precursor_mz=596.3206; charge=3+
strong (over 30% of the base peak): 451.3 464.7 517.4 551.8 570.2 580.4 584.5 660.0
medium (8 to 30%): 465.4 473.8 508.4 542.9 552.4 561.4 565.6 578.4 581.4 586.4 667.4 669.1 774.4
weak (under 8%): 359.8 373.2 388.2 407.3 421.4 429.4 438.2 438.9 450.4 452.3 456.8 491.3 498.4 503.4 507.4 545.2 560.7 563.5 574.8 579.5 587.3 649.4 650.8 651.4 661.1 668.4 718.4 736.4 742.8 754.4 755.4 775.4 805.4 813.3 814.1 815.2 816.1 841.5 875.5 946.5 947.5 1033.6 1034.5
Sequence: (tmtpro)-DAPWTASSSEK(tmtpro) [0.99]
Mods: a TMTpro tag on the N-terminus and a TMTpro tag on K11
Formula: C66[13C]14H125N15[15N]4O26
Monoisotopic mass: 1785.9394 Da
Mass error: +0.3 ppm
Intensity explained: 61%
Bonds covered: 8 of 10
Protein match: Vigilin (HDLBP, Q00341)
Protein positions: 1230-1240
Organism: Homo sapiens
Order not fixed by the main ion series: D1-A2, P3-W4
Annotation: 451.3 = y1, 580.4 = y2, 667.4 = y3, 754.4 = y4, 841.5 = y5, 421.4 = y5++, 507.4 = y7++, 491.3 = b2, 774.4 = b4, 875.5 = b5, 946.5 = b6, 473.8 = b6++, 1033.6 = b7, 517.4 = b7++, 669.1 = b10++, 570.2 = b3-H2O, 464.7 = b6-H2O++, 508.4 = b7-H2O++, 551.8 = b8-H2O++, 660.0 = b10-H2O++, 452.3 = y1 isotope, 581.4 = y2 isotope, 668.4 = y3 isotope, 755.4 = y4 isotope, 775.4 = b4 isotope, 947.5 = b6 isotope, 1034.5 = b7 isotope

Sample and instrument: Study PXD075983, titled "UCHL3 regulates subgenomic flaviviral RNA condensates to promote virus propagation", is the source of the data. The biological material was derived from Homo sapiens. Conditions of this sample: strain: HEK293; material: streptavidin pulldown of cell lysate; extract: biotinylated proteins (BASU proximity labelling, streptavidin enrichment); mixed conditions: ZIKV sfRNA-BoxB or control RNA motif, Zika virus or mock infection. Cleaved with trypsin. The peptide ions were fragmented by CID; the mass spectrometer was Q Exactive HF. Low-resolution MS/MS; allow 0.5 m/z on fragment masses.